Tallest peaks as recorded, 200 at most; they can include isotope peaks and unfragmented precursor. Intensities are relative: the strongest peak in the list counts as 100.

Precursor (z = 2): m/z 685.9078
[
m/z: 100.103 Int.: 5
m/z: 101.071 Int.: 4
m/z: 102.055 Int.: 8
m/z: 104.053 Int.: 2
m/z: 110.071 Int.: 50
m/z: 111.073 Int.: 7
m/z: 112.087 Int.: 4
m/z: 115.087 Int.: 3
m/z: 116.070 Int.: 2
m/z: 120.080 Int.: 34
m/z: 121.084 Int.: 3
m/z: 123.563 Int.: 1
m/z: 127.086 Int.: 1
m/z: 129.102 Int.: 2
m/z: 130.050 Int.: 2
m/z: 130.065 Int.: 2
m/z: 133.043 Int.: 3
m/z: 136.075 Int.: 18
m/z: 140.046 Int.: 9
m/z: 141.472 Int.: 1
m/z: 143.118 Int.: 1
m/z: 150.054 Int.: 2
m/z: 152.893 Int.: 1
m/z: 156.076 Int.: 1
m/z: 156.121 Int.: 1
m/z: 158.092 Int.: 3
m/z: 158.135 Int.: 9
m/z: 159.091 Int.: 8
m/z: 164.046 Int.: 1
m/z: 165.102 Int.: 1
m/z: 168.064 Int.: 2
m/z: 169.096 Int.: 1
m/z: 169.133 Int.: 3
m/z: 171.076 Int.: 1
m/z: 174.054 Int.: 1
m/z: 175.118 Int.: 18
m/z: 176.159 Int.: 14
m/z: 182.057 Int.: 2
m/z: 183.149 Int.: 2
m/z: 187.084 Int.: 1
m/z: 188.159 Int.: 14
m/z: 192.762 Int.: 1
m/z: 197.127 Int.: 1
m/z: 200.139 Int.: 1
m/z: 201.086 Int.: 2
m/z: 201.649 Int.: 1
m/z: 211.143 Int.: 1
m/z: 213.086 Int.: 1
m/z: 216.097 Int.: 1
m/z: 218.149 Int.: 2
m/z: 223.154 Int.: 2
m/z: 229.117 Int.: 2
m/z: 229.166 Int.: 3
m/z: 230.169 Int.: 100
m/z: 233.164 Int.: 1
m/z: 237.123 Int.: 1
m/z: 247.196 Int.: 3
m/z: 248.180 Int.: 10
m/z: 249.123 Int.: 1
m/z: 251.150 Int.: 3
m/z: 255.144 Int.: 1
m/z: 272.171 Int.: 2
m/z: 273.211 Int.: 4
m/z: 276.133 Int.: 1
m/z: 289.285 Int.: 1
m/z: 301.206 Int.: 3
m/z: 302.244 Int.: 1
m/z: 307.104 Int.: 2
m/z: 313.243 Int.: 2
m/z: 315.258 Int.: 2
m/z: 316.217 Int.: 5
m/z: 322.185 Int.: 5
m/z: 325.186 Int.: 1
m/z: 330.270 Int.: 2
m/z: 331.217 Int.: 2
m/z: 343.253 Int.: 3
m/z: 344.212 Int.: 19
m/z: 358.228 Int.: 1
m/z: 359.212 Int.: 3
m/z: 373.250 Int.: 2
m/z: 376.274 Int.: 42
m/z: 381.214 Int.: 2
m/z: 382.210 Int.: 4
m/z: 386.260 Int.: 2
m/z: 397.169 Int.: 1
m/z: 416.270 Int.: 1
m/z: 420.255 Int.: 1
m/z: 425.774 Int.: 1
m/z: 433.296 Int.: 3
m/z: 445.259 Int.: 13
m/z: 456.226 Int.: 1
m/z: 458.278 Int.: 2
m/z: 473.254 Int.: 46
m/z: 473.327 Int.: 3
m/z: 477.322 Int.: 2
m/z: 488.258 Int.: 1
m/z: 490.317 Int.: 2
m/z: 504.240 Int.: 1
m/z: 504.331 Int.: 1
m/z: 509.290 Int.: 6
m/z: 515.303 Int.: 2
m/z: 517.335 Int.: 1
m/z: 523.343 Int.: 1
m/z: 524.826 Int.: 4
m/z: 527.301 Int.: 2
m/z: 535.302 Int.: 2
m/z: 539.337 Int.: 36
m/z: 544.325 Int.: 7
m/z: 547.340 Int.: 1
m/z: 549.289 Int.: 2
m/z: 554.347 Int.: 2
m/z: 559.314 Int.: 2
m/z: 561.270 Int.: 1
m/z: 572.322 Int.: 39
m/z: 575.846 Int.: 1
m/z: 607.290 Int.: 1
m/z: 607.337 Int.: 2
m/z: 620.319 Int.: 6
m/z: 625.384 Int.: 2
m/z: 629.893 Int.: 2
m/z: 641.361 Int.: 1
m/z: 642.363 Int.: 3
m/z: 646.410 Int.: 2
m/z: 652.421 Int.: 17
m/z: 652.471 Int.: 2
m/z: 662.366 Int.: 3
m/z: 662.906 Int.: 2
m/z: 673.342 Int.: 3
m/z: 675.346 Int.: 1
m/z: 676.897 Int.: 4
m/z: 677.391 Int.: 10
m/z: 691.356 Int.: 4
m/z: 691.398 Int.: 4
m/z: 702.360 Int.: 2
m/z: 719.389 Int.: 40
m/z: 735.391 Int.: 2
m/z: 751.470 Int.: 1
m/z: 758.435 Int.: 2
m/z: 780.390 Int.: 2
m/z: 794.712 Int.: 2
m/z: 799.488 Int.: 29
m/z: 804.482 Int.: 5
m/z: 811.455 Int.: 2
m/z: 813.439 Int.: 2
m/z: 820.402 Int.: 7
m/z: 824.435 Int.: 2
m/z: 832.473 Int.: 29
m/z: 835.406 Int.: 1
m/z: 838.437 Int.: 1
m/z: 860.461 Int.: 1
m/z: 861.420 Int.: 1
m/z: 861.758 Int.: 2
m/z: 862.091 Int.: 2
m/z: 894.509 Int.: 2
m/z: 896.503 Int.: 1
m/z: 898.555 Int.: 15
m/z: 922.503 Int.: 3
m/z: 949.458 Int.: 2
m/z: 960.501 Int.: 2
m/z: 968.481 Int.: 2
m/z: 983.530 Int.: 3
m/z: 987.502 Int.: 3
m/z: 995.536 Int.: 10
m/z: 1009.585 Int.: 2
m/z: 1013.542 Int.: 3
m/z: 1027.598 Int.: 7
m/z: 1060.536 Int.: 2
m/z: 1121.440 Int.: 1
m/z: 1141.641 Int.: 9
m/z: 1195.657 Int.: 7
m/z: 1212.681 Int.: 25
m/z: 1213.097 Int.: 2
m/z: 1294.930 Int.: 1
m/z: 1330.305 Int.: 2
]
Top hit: [TMT6plex]-NEVFIYK[TMT6plex]
ID confidence: very high, 99%
Other candidates: n/a
PTMs: a TMT 6/10/11-plex tag on the N-terminus and a TMT 6/10/11-plex tag on K7
Elemental formula: C60[13C]8H105N11[15N]2O16
Calculated mass: 1369.8011 Da
Share of listed intensity explained: 55%
From protein: NECAP PHear domain-containing protein (NEMVEDRAFT_v1g171064, A7SIZ0)
Location: 14-20
Organism: Nematostella vectensis
Precursor neutral mass: 1369.801 Da
Matched peaks: {"376.274": "y1", "539.337": "y2", "652.421": "y3", "799.488": "y4", "898.555": "y5", "1027.598": "y6", "344.212": "b1", "473.254": "b2", "572.322": "b3", "719.389": "b4", "832.473": "b5", "995.536": "b6", "1009.585": "y6-H2O", "456.226": "b2-NH3", "702.360": "b4-NH3", "316.217": "a1", "445.259": "a2", "544.325": "a3", "691.398": "a4", "804.482": "a5", "676.897": "prec-H2O^2", "677.391": "prec-NH3^2", "229.117": "internal-EV", "102.055": "immonium E", "120.080": "immonium F", "136.075": "immonium Y", "230.169": "intact tag", "121.084": "immonium F M+1"}

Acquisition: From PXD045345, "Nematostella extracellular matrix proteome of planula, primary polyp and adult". Species of origin: Nematostella vectensis. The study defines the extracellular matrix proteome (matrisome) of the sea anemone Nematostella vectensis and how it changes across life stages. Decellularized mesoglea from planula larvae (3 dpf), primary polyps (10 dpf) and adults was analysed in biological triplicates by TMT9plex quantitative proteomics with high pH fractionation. Proteins were digested with trypsin. For these measurements the instrument was Q Exactive.